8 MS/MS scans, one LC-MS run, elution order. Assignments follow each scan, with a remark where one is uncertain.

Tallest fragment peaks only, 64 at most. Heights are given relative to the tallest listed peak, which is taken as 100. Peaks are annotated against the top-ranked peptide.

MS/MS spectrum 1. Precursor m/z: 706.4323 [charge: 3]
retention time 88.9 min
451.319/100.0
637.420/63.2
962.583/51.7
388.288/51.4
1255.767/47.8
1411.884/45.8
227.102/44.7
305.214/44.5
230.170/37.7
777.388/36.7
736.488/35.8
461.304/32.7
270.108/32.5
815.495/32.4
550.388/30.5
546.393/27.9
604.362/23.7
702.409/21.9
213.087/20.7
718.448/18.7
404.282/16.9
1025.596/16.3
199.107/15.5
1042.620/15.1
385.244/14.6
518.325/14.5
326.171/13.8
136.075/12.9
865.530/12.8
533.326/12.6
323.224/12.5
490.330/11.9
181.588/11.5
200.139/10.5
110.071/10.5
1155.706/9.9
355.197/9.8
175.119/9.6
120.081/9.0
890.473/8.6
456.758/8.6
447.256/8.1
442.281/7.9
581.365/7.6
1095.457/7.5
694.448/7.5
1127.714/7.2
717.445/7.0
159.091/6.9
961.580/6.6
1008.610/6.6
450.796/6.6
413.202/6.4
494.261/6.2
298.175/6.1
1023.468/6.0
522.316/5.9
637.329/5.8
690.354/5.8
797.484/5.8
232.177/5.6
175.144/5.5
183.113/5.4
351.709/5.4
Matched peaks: 451.32 [y1], 550.39 [y2], 637.42 [y3], 736.49 [y4], 865.53 [y5], 962.58 [y6], 546.39 [b2], 815.50 [b5], 1042.62 [b7], 1155.71 [b8], 797.48 [b5-18], 1025.60 [b7-17], 1127.71 [a8], 270.11 [internal-GPD], 326.17 [internal-PDI], 413.20 [internal-PEVS], 702.41 [internal-K(+304.21)GPD], 305.21 [tag ion]
Possible sequences:
1. LK(+304.21)GPDINLPEVSVK(+304.21) - firm, 99%
Modifications: a TMTpro tag on K2 and a TMTpro tag on K14
Molecular formula: C84[13C]14H167N19[15N]4O27
Mass error: -0.1 ppm

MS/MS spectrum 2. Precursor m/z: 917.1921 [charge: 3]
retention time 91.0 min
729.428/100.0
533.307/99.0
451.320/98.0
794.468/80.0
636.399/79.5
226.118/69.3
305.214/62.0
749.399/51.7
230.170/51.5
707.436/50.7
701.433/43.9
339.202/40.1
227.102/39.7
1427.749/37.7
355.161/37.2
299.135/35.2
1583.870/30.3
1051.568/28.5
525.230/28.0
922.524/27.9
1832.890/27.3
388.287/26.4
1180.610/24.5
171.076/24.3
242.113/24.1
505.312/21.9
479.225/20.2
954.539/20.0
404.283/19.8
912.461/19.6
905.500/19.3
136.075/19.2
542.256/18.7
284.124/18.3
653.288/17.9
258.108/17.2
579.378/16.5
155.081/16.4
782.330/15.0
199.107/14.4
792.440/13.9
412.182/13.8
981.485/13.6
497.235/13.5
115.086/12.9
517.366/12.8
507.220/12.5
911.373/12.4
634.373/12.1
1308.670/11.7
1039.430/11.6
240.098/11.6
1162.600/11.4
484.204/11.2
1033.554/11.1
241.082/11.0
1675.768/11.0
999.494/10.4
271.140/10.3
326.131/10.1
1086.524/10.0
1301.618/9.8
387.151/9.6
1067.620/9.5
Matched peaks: 451.32 [y1], 1583.87 [y8], 792.44 [y8^2], 533.31 [b2], 729.43 [b4], 954.54 [b6], 1067.62 [b7], 505.31 [a2], 701.43 [a4], 339.20 [internal-PQL], 305.21 [tag ion]
Possible sequences:
1. (+304.21)-PMPVPQLVPETEDEK(+304.21)K(+304.21) - good, 85%
Modifications: a TMTpro tag on the N-terminus, a TMTpro tag on K15 and a TMTpro tag on K16
Molecular formula: C105[13C]21H208N22[15N]6O36S
Mass error: -0.3 ppm

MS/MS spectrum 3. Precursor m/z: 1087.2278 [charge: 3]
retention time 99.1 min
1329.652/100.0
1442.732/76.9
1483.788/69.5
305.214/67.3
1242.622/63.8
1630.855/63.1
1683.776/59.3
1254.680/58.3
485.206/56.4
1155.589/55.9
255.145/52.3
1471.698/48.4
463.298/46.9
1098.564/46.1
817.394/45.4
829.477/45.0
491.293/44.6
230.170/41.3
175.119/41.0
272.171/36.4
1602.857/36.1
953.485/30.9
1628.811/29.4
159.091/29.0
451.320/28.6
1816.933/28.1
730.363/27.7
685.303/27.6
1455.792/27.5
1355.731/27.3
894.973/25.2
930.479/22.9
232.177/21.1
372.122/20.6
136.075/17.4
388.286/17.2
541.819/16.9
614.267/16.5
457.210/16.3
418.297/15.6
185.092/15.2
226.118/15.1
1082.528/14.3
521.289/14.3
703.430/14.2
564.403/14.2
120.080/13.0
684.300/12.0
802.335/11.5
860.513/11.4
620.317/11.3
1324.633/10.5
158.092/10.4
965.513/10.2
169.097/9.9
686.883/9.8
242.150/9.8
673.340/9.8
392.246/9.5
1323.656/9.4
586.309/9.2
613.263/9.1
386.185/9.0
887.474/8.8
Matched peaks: 175.12 [y1], 272.17 [y2], 586.31 [y4], 673.34 [y5], 730.36 [y6], 817.39 [y7], 930.48 [y8], 1098.56 [y10], 1155.59 [y11], 1242.62 [y12], 1329.65 [y13], 1442.73 [y14], 1628.81 [y15], 392.25 [b1], 521.29 [b2], 541.82 [b4^2], 1254.68 [b6], 1355.73 [b7], 1483.79 [b8], 1630.86 [b9], 1816.93 [b10], 965.51 [b11^2], 158.09 [y1-17], 255.15 [y2-17], 1455.79 [a8], 1602.86 [a9], 169.10 [internal-PA], 226.12 [internal-QP], 120.08 [imm F], 159.09 [imm W], 305.21 [tag ion]
Possible sequences:
1. (+304.21)-SEK(+304.21)EGDTQFWLSSGPALSGSWQPR isolated at M+1 - firm, 99%
Modifications: a TMTpro tag on the N-terminus and a TMTpro tag on K3
Molecular formula: C133[13C]14H222N34[15N]4O45

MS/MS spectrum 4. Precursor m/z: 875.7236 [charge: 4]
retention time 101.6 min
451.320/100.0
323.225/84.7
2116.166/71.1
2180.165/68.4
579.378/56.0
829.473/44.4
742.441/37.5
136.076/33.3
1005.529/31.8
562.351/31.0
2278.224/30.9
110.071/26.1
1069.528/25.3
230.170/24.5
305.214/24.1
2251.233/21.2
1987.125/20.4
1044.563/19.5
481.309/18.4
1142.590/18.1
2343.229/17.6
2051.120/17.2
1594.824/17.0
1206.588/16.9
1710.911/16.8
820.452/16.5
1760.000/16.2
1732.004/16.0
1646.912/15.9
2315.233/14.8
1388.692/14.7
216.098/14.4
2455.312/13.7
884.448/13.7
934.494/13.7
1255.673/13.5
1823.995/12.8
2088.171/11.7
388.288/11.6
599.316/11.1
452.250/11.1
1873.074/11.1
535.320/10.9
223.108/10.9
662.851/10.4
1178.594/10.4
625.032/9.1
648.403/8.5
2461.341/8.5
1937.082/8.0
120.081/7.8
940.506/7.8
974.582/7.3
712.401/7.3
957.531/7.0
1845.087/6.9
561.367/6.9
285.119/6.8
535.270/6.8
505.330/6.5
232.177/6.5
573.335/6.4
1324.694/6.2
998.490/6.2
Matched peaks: 2180.17 [y15], 452.25 [b1], 599.32 [b2], 712.40 [b3], 884.45 [b5], 998.49 [b6], 1069.53 [b7], 1206.59 [b8], 535.32 [b2-64], 648.40 [b3-64], 820.45 [b5-64], 934.49 [b6-64], 1005.53 [b7-64], 1142.59 [b8-64], 1255.67 [b9-64], 1388.69 [b10-18], 1178.59 [a8], 110.07 [imm H], 120.08 [imm F], 136.08 [imm Y], 305.21 [tag ion]
Possible sequences:
1. (+304.21)-M(+15.99)FLGDNAHLSIINEYLSQSYQK(+304.21)FR isolated at M+1 - good, 85%
Modifications: a TMTpro tag on the N-terminus, oxidation on M1 and a TMTpro tag on K22
Molecular formula: C146[13C]14H246N36[15N]4O45S

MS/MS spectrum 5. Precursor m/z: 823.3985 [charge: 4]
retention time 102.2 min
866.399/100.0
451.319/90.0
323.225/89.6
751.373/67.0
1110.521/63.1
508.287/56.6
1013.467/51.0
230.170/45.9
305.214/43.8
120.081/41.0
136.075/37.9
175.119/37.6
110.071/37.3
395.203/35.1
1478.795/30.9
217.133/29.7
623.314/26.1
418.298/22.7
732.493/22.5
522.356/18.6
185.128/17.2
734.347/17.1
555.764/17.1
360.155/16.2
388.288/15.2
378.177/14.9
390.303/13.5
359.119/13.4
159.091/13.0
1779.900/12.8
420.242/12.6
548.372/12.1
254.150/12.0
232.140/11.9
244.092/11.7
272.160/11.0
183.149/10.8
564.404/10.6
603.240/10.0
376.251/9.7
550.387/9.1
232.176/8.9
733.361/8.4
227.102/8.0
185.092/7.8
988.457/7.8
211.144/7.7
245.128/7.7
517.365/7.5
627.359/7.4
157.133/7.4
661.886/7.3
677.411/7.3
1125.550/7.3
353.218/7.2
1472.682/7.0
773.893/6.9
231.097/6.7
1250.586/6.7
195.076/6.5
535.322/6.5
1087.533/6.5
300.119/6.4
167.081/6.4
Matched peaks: 175.12 [y1], 232.14 [y2], 395.20 [y3], 508.29 [y4], 623.31 [y5], 751.37 [y6], 866.40 [y7], 1013.47 [y8], 1110.52 [y9], 555.76 [y9^2], 418.30 [b1], 1478.80 [b11], 1779.90 [b13], 378.18 [y3-17], 733.36 [y6-18], 734.35 [y6-17], 390.30 [a1], 548.37 [a3], 217.13 [internal-PF-28], 231.10 [internal-TE], 244.09 [internal-DQ], 245.13 [internal-PF], 359.12 [internal-DQD], 360.16 [internal-PFD], 603.24 [internal-PFDQD], 110.07 [imm H], 120.08 [imm F], 136.08 [imm Y], 159.09 [imm W], 305.21 [tag ion]
Possible sequences:
1. (+304.21)-LASVFHATAFEWDTEGNPFDQDIYGR - good, 90%
Modifications: a TMTpro tag on the N-terminus
Molecular formula: C144[13C]7H213N35[15N]2O46
Mass error: +0.2 ppm
Cleavage: one end was not made by the enzyme

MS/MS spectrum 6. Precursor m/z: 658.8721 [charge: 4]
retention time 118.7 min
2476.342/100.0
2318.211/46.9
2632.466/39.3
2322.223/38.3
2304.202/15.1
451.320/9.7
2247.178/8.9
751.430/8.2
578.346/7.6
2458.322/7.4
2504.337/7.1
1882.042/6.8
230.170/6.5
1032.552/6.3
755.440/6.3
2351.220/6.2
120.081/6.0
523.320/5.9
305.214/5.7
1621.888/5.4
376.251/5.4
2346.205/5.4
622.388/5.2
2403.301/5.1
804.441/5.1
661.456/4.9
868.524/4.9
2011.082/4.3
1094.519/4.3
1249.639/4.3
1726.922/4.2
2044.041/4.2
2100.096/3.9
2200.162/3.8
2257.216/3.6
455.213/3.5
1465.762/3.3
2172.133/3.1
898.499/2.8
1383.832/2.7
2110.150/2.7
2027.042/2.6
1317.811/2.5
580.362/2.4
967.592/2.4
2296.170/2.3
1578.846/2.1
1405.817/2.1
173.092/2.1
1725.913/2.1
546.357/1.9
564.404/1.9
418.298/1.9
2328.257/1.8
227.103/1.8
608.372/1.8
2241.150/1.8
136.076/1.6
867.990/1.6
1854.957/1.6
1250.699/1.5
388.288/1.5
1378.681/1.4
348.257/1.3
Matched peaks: 451.32 [y1], 580.36 [y2], 1383.83 [y6], 1621.89 [y8], 867.99 [y9^2], 1882.04 [y10], 2011.08 [y11], 2110.15 [y12], 2257.22 [y13], 376.25 [b1], 523.32 [b2], 622.39 [b3], 751.43 [b4], 898.50 [b5], 1249.64 [b8], 1378.68 [b9], 348.26 [a1], 2632.47 [precursor], 120.08 [imm F], 305.21 [tag ion]
Possible sequences:
1. (+304.21)-AFVEFLTDEIK(+304.21)EEK(+304.21) plus a sodium ion in place of a proton (+21.982 Da), site not determined - good, 90%

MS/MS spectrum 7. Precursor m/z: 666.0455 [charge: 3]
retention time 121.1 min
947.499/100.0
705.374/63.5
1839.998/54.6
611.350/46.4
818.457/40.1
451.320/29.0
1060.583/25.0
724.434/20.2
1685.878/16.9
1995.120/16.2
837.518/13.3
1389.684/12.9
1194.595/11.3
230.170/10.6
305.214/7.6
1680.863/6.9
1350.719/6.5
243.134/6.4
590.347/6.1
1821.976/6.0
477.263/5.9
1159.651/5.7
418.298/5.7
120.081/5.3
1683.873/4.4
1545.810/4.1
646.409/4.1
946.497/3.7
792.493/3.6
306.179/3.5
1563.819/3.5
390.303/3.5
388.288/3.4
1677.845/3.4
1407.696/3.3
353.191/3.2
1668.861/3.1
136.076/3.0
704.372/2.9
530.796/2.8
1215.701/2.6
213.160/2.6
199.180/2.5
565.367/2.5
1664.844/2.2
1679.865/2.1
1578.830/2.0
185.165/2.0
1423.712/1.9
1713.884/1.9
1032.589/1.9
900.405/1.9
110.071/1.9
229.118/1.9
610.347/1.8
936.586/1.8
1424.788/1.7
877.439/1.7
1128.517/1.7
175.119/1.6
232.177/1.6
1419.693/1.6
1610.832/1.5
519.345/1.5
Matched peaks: none
Possible sequences: unknown

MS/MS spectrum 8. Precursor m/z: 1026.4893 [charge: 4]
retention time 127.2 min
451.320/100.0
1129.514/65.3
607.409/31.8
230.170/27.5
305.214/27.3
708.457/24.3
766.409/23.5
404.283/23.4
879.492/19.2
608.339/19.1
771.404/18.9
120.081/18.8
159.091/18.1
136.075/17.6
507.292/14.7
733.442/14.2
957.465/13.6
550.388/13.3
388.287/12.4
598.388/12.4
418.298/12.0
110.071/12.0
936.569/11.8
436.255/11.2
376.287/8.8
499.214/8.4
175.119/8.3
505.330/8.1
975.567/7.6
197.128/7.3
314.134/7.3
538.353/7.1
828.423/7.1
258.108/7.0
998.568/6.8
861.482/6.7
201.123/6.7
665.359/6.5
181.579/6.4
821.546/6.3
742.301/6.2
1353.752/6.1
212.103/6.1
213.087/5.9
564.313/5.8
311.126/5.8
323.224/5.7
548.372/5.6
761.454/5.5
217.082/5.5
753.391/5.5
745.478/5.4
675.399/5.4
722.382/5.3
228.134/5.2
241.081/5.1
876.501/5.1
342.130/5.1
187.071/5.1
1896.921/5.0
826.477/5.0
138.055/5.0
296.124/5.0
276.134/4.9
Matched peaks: 451.32 [y1], 550.39 [y2], 607.41 [y3], 708.46 [y4], 821.55 [y5], 936.57 [y6], 436.26 [b1], 507.29 [b2], 608.34 [b3], 771.40 [b4], 828.42 [b5], 957.47 [b6], 1129.51 [b8], 753.39 [b4-18], 187.07 [internal-GE], 213.09 [internal-DP], 217.08 [internal-TD], 258.11 [internal-QE], 296.12 [internal-DPT-18], 314.13 [internal-DPT], 499.21 [internal-PTDNA], 120.08 [imm F], 136.08 [imm Y], 159.09 [imm W], 305.21 [tag ion]
Possible sequences:
1. (+304.21)-MATYGEGDPTDNAQDFYDWLQETDVDLTGVK(+304.21) - good, 90%
Modifications: a TMTpro tag on the N-terminus and a TMTpro tag on K31
Molecular formula: C168[13C]14H270N38[15N]4O63S
Mass error: -0.1 ppm
Cleavage: one end was not made by the enzyme

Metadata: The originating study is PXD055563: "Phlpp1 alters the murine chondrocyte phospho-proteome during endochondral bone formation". Sample: Mus musculus. The digesting enzyme was trypsin. Tandem mass spectra were obtained on Orbitrap Fusion Lumos.